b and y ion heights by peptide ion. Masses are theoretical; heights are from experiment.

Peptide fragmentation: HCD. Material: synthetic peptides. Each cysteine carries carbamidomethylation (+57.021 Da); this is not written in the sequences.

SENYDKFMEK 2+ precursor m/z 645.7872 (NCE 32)
1203.5350 ... 2% [y9]
1144.4615 ... 7% [b9]
1074.4924 ... 54% [y8]
1015.4189 ... 9% [b8]
960.4495 ... 44% [y7]
884.3785 ... 17% [b7]
797.3862 ... 64% [y6]
737.3101 ... 5% [b6]
682.3593 ... 43% [y5]
609.2151 ... 9% [b5]
602.2712 ... 13% [y9²⁺]
554.2643 ... 61% [y4]
537.7499 ... 56% [y8²⁺]
494.1881 ... 8% [b4]
480.7284 ... 17% [y7²⁺]
407.1959 ... 42% [y3]
399.1967 ... 5% [y6²⁺]
341.6833 ... 2% [y5²⁺]
331.1248 ... 40% [b3]
276.1554 ... 30% [y2]
217.0819 ... 100% [b2]
147.1128 ... 58% [y1]

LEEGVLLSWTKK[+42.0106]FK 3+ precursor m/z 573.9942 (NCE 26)
1192.7089 ... 4% [y9]
1079.6248 ... 7% [y8]
966.5407 ... 12% [y7]
879.5087 ... 5% [y6]
803.9456 ... 46% [y13²⁺]
739.4243 ... 100% [y12²⁺]
693.4294 ... 4% [y5]
674.9030 ... 24% [y11²⁺]
646.3923 ... 3% [y10²⁺]
641.3505 ... 2% [b6]
596.8581 ... 11% [y9²⁺]
592.3817 ... 1% [y4]
540.3160 ... 4% [y8²⁺]
528.2664 ... 2% [b5]
483.7740 ... 4% [y7²⁺]
372.1765 ... 2% [b3]
294.1812 ... 2% [y2]
243.1339 ... 25% [b2]
147.1128 ... 1% [y1]

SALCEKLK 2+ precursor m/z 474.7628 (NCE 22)
861.4863 ... 1% [y7]
802.4128 ... 17% [b7]
790.4492 ... 43% [y6]
689.3287 ... 4% [b6]
677.3651 ... 51% [y5]
561.2337 ... 6% [b5]
517.3344 ... 13% [y4]
432.1911 ... 4% [b4]
431.2468 ... 21% [y7²⁺]
395.7282 ... 100% [y6²⁺]
388.2918 ... 10% [y3]
339.1862 ... 2% [y5²⁺]
272.1605 ... 15% [b3]
260.1969 ... 7% [y2]
159.0764 ... 31% [b2]
147.1128 ... 18% [y1]

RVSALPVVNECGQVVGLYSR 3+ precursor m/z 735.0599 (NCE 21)
1410.7158 ... 2% [b13]
1381.6528 ... 10% [y12]
1282.6572 ... 3% [b12]
1267.6100 ... 7% [y11]
1225.6357 ... 3% [b11]
1138.5674 ... 26% [y10]
1065.6051 ... 12% [b10]
978.5367 ... 30% [y9]
971.5144 ... 7% [b18²⁺]
936.5625 ... 15% [b9]
921.5153 ... 8% [y8]
889.9827 ... 20% [b17²⁺]
838.9249 ... 14% [y15²⁺]
833.4407 ... 14% [b16²⁺]
822.5196 ... 43% [b8]
804.9299 ... 27% [b15²⁺]
793.4567 ... 33% [y7]
755.3958 ... 72% [b14²⁺]
740.8643 ... 9% [y13²⁺]
723.4512 ... 53% [b7]
705.8616 ... 40% [b13²⁺]
694.3882 ... 95% [y6]
691.3301 ... 16% [y12²⁺]
641.8323 ... 4% [b12²⁺]
634.3086 ... 7% [y11²⁺]
613.3215 ... 8% [b11²⁺]
595.3198 ... 100% [y5]
569.7873 ... 11% [y10²⁺]
538.2984 ... 12% [y4]
533.3062 ... 31% [b10²⁺]
527.3300 ... 62% [b5]
489.7720 ... 2% [y9²⁺]
468.7849 ... 7% [b9²⁺]
461.2613 ... 3% [y8²⁺]
425.2143 ... 50% [y3]
414.2459 ... 3% [b4]
411.7634 ... 15% [b8²⁺]
397.2320 ... 1% [y7²⁺]
362.2292 ... 8% [b7²⁺]
347.6978 ... 1% [y6²⁺]
343.2088 ... 1% [b3]
312.6950 ... 13% [b6²⁺]
262.1510 ... 26% [y2]
175.1190 ... 5% [y1]

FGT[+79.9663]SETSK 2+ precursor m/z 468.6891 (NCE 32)
789.3026 ... 40% [y7]
732.2811 ... 4% [y6]
551.2672 ... 100% [y5]
464.2351 ... 29% [y4]
386.1112 ... 16% [b3]
335.1925 ... 58% [y3]
234.1448 ... 42% [y2]
205.0972 ... 62% [b2]
147.1128 ... 34% [y1]

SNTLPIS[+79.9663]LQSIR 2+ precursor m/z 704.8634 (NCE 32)
1207.6447 ... 3% [y10]
1106.5969 ... 4% [y9]
993.5129 ... 93% [y8]
783.3760 ... 16% [y6]
616.3777 ... 15% [y5]
553.8021 ... 9% [y9²⁺]
503.2936 ... 11% [y4]
497.2601 ... 51% [y8²⁺]
416.2140 ... 5% [b4]
375.2350 ... 13% [y3]
303.1299 ... 100% [b3]
288.2030 ... 4% [y2]
202.0822 ... 55% [b2]
175.1190 ... 11% [y1]